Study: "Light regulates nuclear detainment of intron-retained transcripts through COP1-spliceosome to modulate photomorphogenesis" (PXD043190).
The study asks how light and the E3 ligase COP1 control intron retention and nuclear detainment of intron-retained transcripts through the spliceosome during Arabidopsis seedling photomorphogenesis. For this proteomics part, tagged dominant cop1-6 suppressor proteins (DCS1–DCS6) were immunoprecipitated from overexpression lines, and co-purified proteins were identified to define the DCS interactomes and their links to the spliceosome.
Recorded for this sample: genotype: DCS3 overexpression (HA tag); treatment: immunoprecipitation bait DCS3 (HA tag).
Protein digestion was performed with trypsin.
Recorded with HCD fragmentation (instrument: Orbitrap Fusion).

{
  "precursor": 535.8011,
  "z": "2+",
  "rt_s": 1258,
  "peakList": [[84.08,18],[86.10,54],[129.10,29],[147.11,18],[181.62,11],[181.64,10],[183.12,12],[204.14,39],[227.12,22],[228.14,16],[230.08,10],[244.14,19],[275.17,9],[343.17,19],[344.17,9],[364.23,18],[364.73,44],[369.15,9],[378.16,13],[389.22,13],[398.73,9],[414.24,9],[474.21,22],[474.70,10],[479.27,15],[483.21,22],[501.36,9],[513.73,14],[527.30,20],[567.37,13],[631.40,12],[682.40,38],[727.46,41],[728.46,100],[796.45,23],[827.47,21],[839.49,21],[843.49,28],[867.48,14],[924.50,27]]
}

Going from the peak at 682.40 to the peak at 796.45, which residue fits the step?
The residue matching the gap of 114.05 is asparagine (N), residue mass 114.04.

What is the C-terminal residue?
It is lysine (K).

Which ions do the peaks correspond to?
84.08 -> immonium K-NH3, 86.10 -> immonium L/I, 129.10 -> y1-H2O, 147.11 -> y1, 204.14 -> y2, 227.12 -> b2-NH3, 244.14 -> b2, 275.17 -> y3, 343.17 -> internal-LDN, 389.22 -> y4, 398.73 -> b7^2, 414.24 -> y8^2, 527.30 -> parent-NH3^2, 567.37 -> b5, 682.40 -> b6, 796.45 -> b7, 827.47 -> y8, 839.49 -> a8, 867.48 -> b8, 924.50 -> b9

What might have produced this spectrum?
SRPLLDNAGK
Certainty: 99%

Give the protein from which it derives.
DExH-box ATP-dependent RNA helicase DExH12 (BRR2A, Q9SYP1), residues 1719 to 1728; the same sequence is also encoded elsewhere (other genes: 3).

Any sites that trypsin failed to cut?
Count: 0.